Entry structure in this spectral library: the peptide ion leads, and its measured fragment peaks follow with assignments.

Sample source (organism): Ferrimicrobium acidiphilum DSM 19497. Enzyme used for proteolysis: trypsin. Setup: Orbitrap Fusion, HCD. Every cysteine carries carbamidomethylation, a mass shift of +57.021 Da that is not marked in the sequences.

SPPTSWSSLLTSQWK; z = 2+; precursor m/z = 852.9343
157.096;321 [a2]  159.091;38 [immonium W]  168.973;38  173.382;81  173.401;214
185.091;230 [b2]  200.139;36  264.134;34 [b3-H2O]  282.144;62 [b3]  299.170;106
333.191;68 [y2]  353.216;41  383.190;72 [b4]  412.256;31  424.297;32
452.215;64 [b5-H2O]  467.262;62  470.224;64 [b5]  481.276;29  548.282;98 [y4]
580.346;72  598.363;28  638.293;59 [b6-H2O]  649.329;151 [y5]  656.302;78 [b6]
691.364;29  743.338;54 [b7]  748.347;81  752.392;35  760.892;232 [y13(2+)]
762.415;115 [y6]  763.756;31  764.090;29  794.399;30  800.412;34 [y14-H2O(2+)]
803.387;28  809.419;690 [y14(2+)]  834.927;54  835.419;63  843.930;213 [prec-H2O(2+)]
875.499;54 [y7]  915.460;29 [a9]  923.459;33  925.434;32 [b9-H2O]  943.458;62 [b9]
962.534;197 [y8]  980.008;32  980.505;58  1049.563;378 [y9]  1056.533;47 [b10]
1065.059;45  1066.035;38  1105.536;408  1106.539;655  1204.601;53
1205.604;77  1235.646;298 [y10]  1291.647;47  1292.635;139  1322.672;227 [y11]
1406.713;35  1423.720;149 [y12]  1502.757;51 [y13-H2O]  1520.776;999 [y13]
Chance of being right: 99%

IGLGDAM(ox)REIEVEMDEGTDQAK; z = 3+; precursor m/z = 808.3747
171.112;142 [b2]  173.387;108  218.150;73 [y2]  229.118;66 [internal EV]  346.209;110 [y3]
461.235;95 [y4]  480.235;189 [b9(2+)]  516.245;77  522.779;236  536.777;149 [b10(2+)]
544.753;137  562.282;77 [y5]  587.300;80  594.289;117  601.298;796 [b11(2+)]
619.304;516 [y6]  636.835;97  650.832;292 [b12(2+)]  658.810;85  659.311;102
701.356;81  715.354;360 [b13(2+)]  715.854;413 [b13(2+) M+1]  730.340;77 [y7-H2O]  748.347;424 [y7]
780.871;81 [b14(2+)]  789.355;66  802.371;109 [prec-H2O(3+)]  802.704;233 [prec-NH3(3+)]  838.387;101 [b15(2+)]
838.888;130 [b15(2+) M+1]  846.368;81  863.374;892 [y8]  903.419;77  918.400;78
948.920;65 [y16(2+)]  949.417;94 [y16(2+) M+1]  952.432;67 [y17-CH4SO(2+)]  959.460;217 [b9]  976.420;66
984.438;186 [y17(2+)]  994.413;999 [y9]  1038.460;143 [y19-CH4SO(2+)]  1041.951;101 [y18(2+)]  1042.452;175 [y18(2+) M+1]
1061.960;105  1070.460;593 [y19(2+)]  1070.963;889 [y19(2+) M+1]  1072.545;226 [b10]  1088.501;145
1105.454;155 [y10-H2O]  1123.462;899 [y10]  1124.014;175  1127.002;180 [y20(2+)]  1127.504;312 [y20(2+) M+1]
1146.509;128 [y21-H2O(2+)]  1155.512;522 [y21(2+)]  1156.014;949 [y21(2+) M+1]  1201.586;363 [b11]  1222.522;410 [y11]
1300.652;210 [b12]  1316.609;75  1351.566;243 [y12]  1429.688;159 [b13]
Chance of being right: 99%

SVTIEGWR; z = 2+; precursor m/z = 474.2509
115.652;74  116.678;81  120.081;71  121.998;72  129.884;71
133.768;83  159.113;700 [a2]  168.352;86  173.128;342 [internal VT-CO]  173.388;489
173.407;134  187.108;266 [b2]  187.144;175  201.123;171 [internal VT]  268.357;110
347.205;119  364.717;134  418.221;272 [y3]  547.263;513 [y4]  548.259;154
649.363;142  660.352;249 [y5]  748.442;260  761.396;999 [y6]
Chance of being right: 99%

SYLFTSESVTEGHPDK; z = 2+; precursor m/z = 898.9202
147.113;22 [y1]  173.387;48  173.406;24  223.108;218 [a2]  233.164;40 [internal LF-CO]
249.124;27 [internal FT]  251.102;440 [b2]  261.159;32 [internal LF]  344.198;25 [internal LFT-H2O]  346.176;24 [b3-H2O]
359.192;342 [y3]  362.207;33 [internal LFT]  364.186;490 [b3]  483.260;62 [a4]  496.253;51 [y4]
511.255;82 [b4]  553.273;162 [y5]  576.283;22  580.317;28  584.305;37 [a5]
594.292;69 [b5-H2O]  612.303;85 [b5]  643.797;128 [y12(2+)]  655.337;51  663.317;22
681.323;42 [b6-H2O]  682.317;88 [y6]  708.325;50 [y13-H2O(2+)]  717.332;345 [y13(2+)]  764.869;71 [y14-H2O(2+)]
773.874;313 [y14(2+)]  783.363;319 [y7]  792.357;36  810.365;50 [b7-H2O]  827.359;45
828.380;35 [b7]  855.406;37 [y15(2+)]  880.909;45  882.430;164 [y8]  889.916;231 [prec-H2O(2+)]
928.400;46  951.442;23  969.463;448 [y9]  975.507;25  978.457;30
996.475;41 [b9-H2O]  1057.449;23  1075.471;38  1080.494;38 [y10-H2O]  1098.508;308 [y10]
1140.479;22  1159.631;102  1167.535;40 [y11-H2O]  1185.537;740 [y11]  1188.552;37
1268.570;67 [y12-H2O]  1286.584;999 [y12]  1410.648;75 [a13]  1415.649;61 [y13-H2O]  1420.648;27 [b13-H2O]
1433.650;641 [y13]  1438.644;184 [b13]  1536.787;87  1546.738;119 [y14]
Chance of being right: 99%